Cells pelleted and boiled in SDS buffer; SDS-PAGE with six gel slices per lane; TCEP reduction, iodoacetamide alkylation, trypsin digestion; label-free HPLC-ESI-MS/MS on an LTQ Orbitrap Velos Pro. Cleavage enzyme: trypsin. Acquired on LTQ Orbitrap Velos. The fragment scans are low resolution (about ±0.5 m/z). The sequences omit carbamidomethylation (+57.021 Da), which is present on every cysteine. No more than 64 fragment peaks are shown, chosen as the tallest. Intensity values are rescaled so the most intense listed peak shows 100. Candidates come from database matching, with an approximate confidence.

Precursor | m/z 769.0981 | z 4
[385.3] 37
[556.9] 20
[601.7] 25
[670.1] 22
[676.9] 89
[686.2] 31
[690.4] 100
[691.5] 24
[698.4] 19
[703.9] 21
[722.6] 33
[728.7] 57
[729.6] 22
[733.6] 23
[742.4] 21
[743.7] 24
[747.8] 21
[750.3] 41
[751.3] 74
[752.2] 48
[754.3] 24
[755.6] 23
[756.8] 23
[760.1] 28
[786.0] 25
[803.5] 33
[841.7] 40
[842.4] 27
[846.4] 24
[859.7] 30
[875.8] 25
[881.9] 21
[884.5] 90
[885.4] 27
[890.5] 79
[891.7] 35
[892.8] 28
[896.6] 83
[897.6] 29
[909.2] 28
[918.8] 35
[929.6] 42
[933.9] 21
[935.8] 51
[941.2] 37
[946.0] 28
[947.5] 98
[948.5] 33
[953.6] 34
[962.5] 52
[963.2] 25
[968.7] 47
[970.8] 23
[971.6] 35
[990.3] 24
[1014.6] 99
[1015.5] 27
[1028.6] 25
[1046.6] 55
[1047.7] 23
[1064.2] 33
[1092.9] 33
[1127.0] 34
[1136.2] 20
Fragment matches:
mz,ion
690.4,y6
803.5,y7
890.5,y8
947.5,y9
1046.6,y10
881.9,y23³⁺
968.7,y25³⁺
750.3,b13²⁺
786.0,b14²⁺
859.7,b15²⁺
941.2,b16²⁺
1014.6,b17²⁺
1064.2,b18²⁺
1092.9,b19²⁺
1136.2,b20²⁺
1028.6,y10-H2O
691.5,y6 13C
891.7,y8 13C
948.5,y9 13C
1047.7,y10 13C
Sequence: GIMEGEYDHLPEQAFYM(ox)VGSIDEAVEK
Probability correct: 90%
Modified residues: oxidation on M17; Theoretical neutral mass: 3072.3733 Da; Matched intensity: 37%; Measured neutral mass: 3072.363 Da; Order taken from the database: G1-I2, M3-E4, G5-Q13, D22-K27